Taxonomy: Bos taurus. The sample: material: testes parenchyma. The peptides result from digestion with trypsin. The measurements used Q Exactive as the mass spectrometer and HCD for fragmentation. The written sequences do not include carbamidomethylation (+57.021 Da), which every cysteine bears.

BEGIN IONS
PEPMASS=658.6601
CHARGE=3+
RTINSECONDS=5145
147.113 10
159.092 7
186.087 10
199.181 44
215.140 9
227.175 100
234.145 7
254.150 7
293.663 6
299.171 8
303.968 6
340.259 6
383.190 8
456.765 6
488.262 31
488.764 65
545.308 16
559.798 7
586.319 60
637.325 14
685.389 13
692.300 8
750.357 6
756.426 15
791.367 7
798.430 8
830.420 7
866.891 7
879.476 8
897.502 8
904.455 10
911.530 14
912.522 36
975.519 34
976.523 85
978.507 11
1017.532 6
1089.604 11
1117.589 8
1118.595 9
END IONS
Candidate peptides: {"HLM[+15.9949]RPDFDLLEDIESK": "tentative, 60%", "none of these": "tentative, 40%"}
Peak identities: 147.113 y1, 234.145 y2, 637.325 p-CH4SO^3